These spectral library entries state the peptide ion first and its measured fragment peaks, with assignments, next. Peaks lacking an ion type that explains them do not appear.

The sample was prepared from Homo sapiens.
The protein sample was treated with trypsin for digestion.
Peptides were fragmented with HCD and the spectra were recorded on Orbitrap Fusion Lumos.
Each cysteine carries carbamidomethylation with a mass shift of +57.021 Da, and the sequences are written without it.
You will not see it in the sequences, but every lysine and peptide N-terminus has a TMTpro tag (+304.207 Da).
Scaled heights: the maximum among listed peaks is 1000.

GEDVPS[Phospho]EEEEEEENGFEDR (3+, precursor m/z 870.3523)
peak 175.12 152 <y1>;
peak 231.10 38 <int. EE-CO>;
peak 241.08 90 <int. EE-H2O>;
peak 259.09 102 <int. EE>;
peak 290.14 97 <y2>;
peak 362.23 45 <b1>;
peak 370.12 61 <int. EEE-H2O>;
peak 388.13 45 <int. EEE>;
peak 419.19 91 <y3>;
peak 491.28 80 <b2>;
peak 523.14 32 <int. PS[Phospho]EE>;
peak 554.21 55 <y9-NH3^2>;
peak 566.26 41 <y4>;
peak 606.30 927 <b3>;
peak 623.28 140 <y5>;
peak 677.38 130 <a4>;
peak 683.25 44 <y11-NH3^2>;
peak 705.37 1000 <b4>;
peak 720.29 44 <y6-NH3>;
peak 737.32 172 <y6>;
peak 812.29 30 <y13-NH3^2>;
peak 848.35 31 <y7-H2O>;
peak 849.34 40 <y7-NH3>;
peak 866.36 204 <y7>;
peak 977.39 45 <y8-H2O>;
peak 978.38 35 <y8-NH3>;
peak 995.40 212 <y8>;
peak 1000.49 54 <b7-H3PO4>;
peak 1106.44 56 <y9-H2O>;
peak 1107.43 30 <y9-NH3>;
peak 1124.45 226 <y9>;
peak 1129.53 80 <b8-H3PO4>;
peak 1235.48 42 <y10-H2O>;
peak 1253.49 155 <y10>;
peak 1258.57 40 <b9-H3PO4>;
peak 1364.52 31 <y11-H2O>;
peak 1382.53 93 <y11>;
peak 1511.57 50 <y12>
Est. probability: 0.99

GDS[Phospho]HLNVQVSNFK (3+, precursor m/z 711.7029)
peak 110.07 104 <H immonium>;
peak 228.13 130 <int. LN>;
peak 305.21 132 <tag ion>;
peak 342.18 547 <b4-H3PO4^2>;
peak 391.16 354 <b4^2>;
peak 398.72 213 <b5-H3PO4^2>;
peak 447.71 219 <b5^2>;
peak 451.32 921 <y1>;
peak 455.74 1000 <b6-H3PO4^2>;
peak 477.26 178 <b2>;
peak 504.73 765 <b6^2>;
peak 505.27 490 <b7-H3PO4^2>;
peak 546.28 161 <b3-H3PO4>;
peak 554.26 420 <b7^2>;
peak 569.30 437 <b8-H3PO4^2>;
peak 598.39 452 <y2>;
peak 618.29 310 <b8^2>;
peak 618.83 76 <b9-H3PO4^2>;
peak 683.34 434 <b4-H3PO4>;
peak 782.44 76 <y4-NH3>;
peak 796.43 118 <b5-H3PO4>;
peak 799.46 994 <y4>;
peak 894.40 73 <b5>;
peak 898.53 528 <y5>;
peak 910.47 84 <b6-H3PO4>;
peak 1026.59 274 <y6>;
peak 1125.66 107 <y7>
Est. probability: 0.99

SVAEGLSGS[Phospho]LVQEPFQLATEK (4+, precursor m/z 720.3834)
peak 120.08 138 <F immonium>;
peak 217.13 122 <int. PF-CO>;
peak 242.15 52 <int. QL>;
peak 245.13 95 <int. PF>;
peak 258.11 133 <int. QE>;
peak 276.13 82 <int. FQ>;
peak 281.68 87 <y2-H2O^2>;
peak 305.21 60 <tag ion>;
peak 373.19 457 <int. PFQ>;
peak 392.25 53 <b1>;
peak 451.32 1000 <y1>;
peak 486.27 91 <int. PFQL>;
peak 491.31 133 <b2>;
peak 502.23 50 <int. QEPF>;
peak 562.35 273 <b3>;
peak 580.36 465 <y2>;
peak 610.35 122 <y8-H2O^2>;
peak 619.36 86 <y8^2>;
peak 663.40 59 <y3-H2O>;
peak 681.41 798 <y3>;
peak 691.39 253 <b4>;
peak 734.44 207 <y4-H2O>;
peak 738.90 63 <y10-H2O^2>;
peak 748.42 913 <b5>;
peak 752.45 540 <y4>;
peak 833.50 71 <a6>;
peak 847.52 129 <y5-H2O>;
peak 861.50 492 <b6>;
peak 865.53 225 <y5>;
peak 948.53 201 <b7>;
peak 993.59 55 <y6>;
peak 1074.57 382 <b9-H3PO4>;
peak 1187.66 135 <b10-H3PO4>;
peak 1219.70 76 <y8-H2O>;
peak 1237.71 104 <y8>;
peak 1286.73 118 <b11-H3PO4>;
peak 1543.83 98 <b13-H3PO4>;
peak 1641.80 54 <b13>
Est. probability: 0.95

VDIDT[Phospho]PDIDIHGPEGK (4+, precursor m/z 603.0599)
peak 110.07 182 <H immonium>;
peak 155.08 42 <int. GP>;
peak 195.09 40 <int. HG>;
peak 201.12 45 <int. DI-CO>;
peak 213.09 98 <int. PD>;
peak 229.12 42 <int. DI>;
peak 251.15 60 <int. IH>;
peak 305.21 63 <tag ion>;
peak 344.14 48 <int. DID>;
peak 366.18 48 <int. DIH>;
peak 367.72 146 <y4^2>;
peak 396.23 110 <y5^2>;
peak 404.28 182 <b1>;
peak 441.20 93 <int. PDID>;
peak 451.32 174 <y1>;
peak 464.76 321 <y6^2>;
peak 494.60 164 <y11^3>;
peak 508.34 313 <y2>;
peak 519.31 1000 <b2>;
peak 521.30 197 <y7^2>;
peak 578.57 73 <p-H3PO4^4>;
peak 578.82 286 <y8^2>;
peak 619.37 53 <y3-H2O>;
peak 632.39 380 <b3>;
peak 635.36 177 <y9^2>;
peak 637.38 134 <y3>;
peak 691.34 59 <int. PDIDIH>;
peak 692.87 300 <y10^2>;
peak 734.44 323 <y4>;
peak 741.40 282 <y11^2>;
peak 747.42 362 <b4>;
peak 782.92 115 <y12-H3PO4^2>;
peak 791.46 597 <y5>;
peak 830.46 341 <b5-H3PO4>;
peak 838.40 66 <b12^2>;
peak 840.43 120 <y13-H3PO4^2>;
peak 928.52 135 <y6>;
peak 1270.65 56 <b9-H3PO4>;
peak 1383.73 42 <b10-H3PO4>
Est. probability: 0.99